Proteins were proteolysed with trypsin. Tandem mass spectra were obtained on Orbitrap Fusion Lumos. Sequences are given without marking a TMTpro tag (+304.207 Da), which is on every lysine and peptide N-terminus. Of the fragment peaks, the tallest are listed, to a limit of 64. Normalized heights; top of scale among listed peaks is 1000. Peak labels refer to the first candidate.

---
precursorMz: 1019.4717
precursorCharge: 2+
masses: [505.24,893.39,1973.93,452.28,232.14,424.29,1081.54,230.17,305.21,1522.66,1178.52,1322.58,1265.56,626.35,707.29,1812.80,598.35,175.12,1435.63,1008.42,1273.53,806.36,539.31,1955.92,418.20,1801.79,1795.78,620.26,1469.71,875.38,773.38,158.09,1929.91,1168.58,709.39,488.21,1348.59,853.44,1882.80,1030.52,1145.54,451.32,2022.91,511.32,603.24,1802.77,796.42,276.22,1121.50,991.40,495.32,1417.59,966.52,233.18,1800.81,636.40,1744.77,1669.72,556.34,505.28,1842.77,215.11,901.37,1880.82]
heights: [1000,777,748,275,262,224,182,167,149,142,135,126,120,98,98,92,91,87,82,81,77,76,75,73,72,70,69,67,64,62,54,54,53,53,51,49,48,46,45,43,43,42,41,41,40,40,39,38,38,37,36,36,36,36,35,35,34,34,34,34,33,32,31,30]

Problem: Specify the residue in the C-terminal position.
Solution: R, arginine.

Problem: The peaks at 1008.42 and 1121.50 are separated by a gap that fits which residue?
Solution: A gap of 113.08 fits leucine or isoleucine (L/I), residue mass 113.08.

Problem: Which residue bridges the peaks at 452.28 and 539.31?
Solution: The match is serine (S): gap 87.03, residue mass 87.03.

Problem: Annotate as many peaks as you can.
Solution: 175.12 y1 +R | 232.14 y2 +G | 418.20 y4 +GE | 505.24 y5 +S | 620.26 y6 +D | 707.29 y7 +S | 806.36 y8 +V | 893.39 y9 +S | 1008.42 y10 +D | 1121.50 y11 +L | 1178.52 y12 +G | 1265.56 y13 +S | 452.28 b1 +F | 539.31 b2 +S | 626.35 b3 +S | 773.38 b4 +M(+15.99) | 1030.52 b7 +SGL | 1145.54 b8 +D | 158.09 y1-NH3 | 215.11 y2-NH3 | 488.21 y5-NH3 | 603.24 y6-NH3 | 875.38 y9-H2O | 991.40 y10-NH3 | 1348.59 y14-CH4SO | 1435.63 y15-CH4SO | 1522.66 y16-CH4SO | 709.39 b4-CH4SO | 796.42 b5-CH4SO | 853.44 b6-CH4SO | 966.52 b7-CH4SO | 1081.54 b8-CH4SO | 1168.58 b9-CH4SO | 1469.71 b12-CH4SO | 424.29 a1 | 511.32 a2 | 598.35 a3 | 305.21 whole tag

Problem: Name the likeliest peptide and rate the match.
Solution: FSSM(+15.99)SGLDSVSDSGEGR [0.99]

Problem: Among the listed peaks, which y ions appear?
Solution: y1, y2, y4, y5, y6, y7, y8, y9, y10, y11, y12 and y13.

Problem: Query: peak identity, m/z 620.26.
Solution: m/z 620.26 is labelled y6, which refers to the last 6 residues (DSGEGR), charge 1+.

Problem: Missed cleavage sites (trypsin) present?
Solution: There are none.

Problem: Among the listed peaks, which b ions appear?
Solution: b1, b2, b3, b4, b7 and b8.